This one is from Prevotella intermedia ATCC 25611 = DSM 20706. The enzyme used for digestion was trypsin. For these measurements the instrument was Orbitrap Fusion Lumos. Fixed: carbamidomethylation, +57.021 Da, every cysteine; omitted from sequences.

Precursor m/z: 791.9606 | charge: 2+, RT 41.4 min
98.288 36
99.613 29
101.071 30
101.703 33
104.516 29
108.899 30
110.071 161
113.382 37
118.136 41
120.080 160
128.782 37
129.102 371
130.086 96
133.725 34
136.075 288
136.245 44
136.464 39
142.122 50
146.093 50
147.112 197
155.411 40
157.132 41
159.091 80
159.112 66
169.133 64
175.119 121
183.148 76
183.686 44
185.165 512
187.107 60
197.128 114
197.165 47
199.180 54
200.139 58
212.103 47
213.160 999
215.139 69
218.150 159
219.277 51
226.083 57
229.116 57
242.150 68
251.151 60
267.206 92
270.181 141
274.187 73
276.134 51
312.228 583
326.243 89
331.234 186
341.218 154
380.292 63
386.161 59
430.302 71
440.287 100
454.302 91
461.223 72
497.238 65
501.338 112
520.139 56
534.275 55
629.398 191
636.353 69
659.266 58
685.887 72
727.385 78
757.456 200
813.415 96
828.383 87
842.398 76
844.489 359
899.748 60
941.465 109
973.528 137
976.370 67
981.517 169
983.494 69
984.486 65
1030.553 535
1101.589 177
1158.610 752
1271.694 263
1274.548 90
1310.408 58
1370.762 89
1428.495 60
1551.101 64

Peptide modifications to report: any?
The answer is no.

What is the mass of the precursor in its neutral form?
1581.907 Da. Working: subtract the proton mass 1.00728 from the m/z, then multiply by 2.

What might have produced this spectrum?
IVVLGAGESGAGAAVLAK
Probability correct: 0.99

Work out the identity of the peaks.
129.102: y1-H2O, 130.086: y1-NH3, 147.112: y1, 185.165: a2, 200.139: y2-H2O, 213.160: b2, 218.150: y2, 242.150: int LGA, 270.181: int VLG, 312.228: b3, 331.234: y3, 341.218: int VLGA, 430.302: y4, 501.338: y5, 629.398: y7, 636.353: y15 2+, 685.887: y16 2+, 757.456: y9, 844.489: y10, 973.528: y11, 1030.553: y12, 1101.589: y13, 1158.610: y14, 1271.694: y15, 1370.762: y16

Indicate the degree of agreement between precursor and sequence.
The deviation from the calculated m/z of 791.9618 is -1.5 ppm.